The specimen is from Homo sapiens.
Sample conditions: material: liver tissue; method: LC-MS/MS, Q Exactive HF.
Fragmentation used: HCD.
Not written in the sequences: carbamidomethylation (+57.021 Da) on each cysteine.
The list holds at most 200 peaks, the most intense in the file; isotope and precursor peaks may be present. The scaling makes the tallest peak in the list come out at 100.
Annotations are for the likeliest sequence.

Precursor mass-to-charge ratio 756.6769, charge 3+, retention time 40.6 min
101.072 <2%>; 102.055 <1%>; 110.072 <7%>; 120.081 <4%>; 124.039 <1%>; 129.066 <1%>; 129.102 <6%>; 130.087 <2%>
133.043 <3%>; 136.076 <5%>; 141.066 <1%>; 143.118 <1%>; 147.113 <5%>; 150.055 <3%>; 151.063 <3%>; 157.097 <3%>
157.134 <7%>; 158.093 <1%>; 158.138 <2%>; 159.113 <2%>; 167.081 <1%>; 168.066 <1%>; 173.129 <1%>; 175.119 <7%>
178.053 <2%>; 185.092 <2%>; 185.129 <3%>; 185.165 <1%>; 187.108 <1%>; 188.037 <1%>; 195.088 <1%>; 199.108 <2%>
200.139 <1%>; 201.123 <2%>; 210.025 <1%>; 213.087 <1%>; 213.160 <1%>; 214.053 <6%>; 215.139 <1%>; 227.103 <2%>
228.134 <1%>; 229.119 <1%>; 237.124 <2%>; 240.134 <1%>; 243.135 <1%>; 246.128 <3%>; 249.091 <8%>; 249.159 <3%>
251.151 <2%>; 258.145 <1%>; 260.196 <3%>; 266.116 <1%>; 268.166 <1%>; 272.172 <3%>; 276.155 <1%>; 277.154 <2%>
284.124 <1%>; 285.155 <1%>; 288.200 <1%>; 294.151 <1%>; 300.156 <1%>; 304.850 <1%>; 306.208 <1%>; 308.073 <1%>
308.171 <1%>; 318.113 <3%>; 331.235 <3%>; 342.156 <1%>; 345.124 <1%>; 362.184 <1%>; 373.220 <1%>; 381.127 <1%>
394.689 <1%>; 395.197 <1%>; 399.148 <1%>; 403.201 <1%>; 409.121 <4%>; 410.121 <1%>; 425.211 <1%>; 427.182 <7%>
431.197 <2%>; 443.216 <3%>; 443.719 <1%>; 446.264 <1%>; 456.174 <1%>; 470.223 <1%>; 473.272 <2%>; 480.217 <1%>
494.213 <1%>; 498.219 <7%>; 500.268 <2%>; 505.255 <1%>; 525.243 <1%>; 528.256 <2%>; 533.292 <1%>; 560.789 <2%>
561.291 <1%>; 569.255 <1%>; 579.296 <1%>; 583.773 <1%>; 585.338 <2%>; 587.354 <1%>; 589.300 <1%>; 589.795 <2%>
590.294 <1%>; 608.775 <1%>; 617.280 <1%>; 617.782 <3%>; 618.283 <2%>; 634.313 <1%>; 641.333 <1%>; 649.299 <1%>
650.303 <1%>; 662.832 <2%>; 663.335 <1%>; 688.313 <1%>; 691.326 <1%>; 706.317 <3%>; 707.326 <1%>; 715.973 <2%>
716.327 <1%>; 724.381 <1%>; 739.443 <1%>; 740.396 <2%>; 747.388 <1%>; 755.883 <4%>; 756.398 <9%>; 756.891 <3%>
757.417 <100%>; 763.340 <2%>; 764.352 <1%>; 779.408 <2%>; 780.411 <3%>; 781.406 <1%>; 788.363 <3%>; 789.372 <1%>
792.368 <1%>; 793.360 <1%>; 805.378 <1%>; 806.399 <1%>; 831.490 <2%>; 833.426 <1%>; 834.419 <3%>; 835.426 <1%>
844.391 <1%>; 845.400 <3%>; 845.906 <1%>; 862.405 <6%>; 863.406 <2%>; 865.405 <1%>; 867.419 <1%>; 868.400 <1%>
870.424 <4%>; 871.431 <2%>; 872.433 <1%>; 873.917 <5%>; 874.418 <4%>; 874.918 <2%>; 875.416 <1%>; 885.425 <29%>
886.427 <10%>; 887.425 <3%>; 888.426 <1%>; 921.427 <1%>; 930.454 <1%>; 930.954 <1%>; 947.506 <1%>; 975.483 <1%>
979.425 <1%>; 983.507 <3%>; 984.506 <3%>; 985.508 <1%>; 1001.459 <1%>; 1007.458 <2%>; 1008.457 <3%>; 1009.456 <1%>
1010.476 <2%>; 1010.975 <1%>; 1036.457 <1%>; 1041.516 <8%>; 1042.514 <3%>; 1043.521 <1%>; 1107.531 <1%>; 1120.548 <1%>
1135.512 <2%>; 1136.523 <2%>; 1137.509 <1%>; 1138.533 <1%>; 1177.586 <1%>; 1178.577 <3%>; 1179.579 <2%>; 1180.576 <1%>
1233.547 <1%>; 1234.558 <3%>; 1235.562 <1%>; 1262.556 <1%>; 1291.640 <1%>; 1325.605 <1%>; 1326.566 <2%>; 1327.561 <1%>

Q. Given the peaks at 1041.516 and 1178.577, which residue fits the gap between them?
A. The difference is 137.061, which corresponds to histidine (H), residue mass 137.059.

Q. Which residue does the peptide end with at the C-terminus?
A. Arginine, symbol R.

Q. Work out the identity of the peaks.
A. 175.119 -> y1 | 505.255 -> y4 | 691.326 -> y6 | 394.689 -> y7^2+ | 885.425 -> y8 | 443.216 -> y8^2+ | 1041.516 -> y10 | 1178.577 -> y11 | 589.795 -> y11^2+ | 845.400 -> y16^2+ | 873.917 -> y17^2+ | 930.454 -> y18^2+ | 1010.476 -> y19^2+ | 249.091 -> b2 | 409.121 -> b3 | 158.093 -> y1-17 | 617.280 -> y5-17 | 867.419 -> y8-18 | 868.400 -> y8-17 | 865.405 -> y17-17^2+ | 1001.459 -> y19-18^2+ | 185.092 -> b2-64 | 345.124 -> b3-64 | 381.127 -> a3 | 266.116 -> int. GPE-18 | 268.166 -> int. IGP | 284.124 -> int. GPE | 308.171 -> int. LHG | 399.148 -> int. PEGD | 649.299 -> int. PEGDLH | 102.055 -> immonium E | 110.072 -> immonium H | 133.043 -> immonium C(cam) | 410.121 -> b3 iso1 | 443.719 -> y8^2+ iso1 | 590.294 -> y11^2+ iso1 | 845.906 -> y16^2+ iso1 | 874.418 -> y17^2+ iso1 | 874.918 -> y17^2+ iso2 | 875.416 -> y17^2+ iso3 | 886.427 -> y8 iso1 | 887.425 -> y8 iso2 | 888.426 -> y8 iso3 | 930.954 -> y18^2+ iso1 | 1010.975 -> y19^2+ iso1 | 1042.514 -> y10 iso1 | 1043.521 -> y10 iso2 | 1179.579 -> y11 iso1 | 1180.576 -> y11 iso2

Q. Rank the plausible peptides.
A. TM[+15.9949]CIGPEGDLHGVPPGECAVR 0.99

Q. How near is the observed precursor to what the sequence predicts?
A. That is an error of -2.0 ppm, since the calculated m/z is 756.6784.

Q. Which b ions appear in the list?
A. b2 and b3.

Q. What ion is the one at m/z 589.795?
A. At m/z 589.795: y11^2+, corresponding to the last 11 residues (HGVPPGECAVR), charge 2+.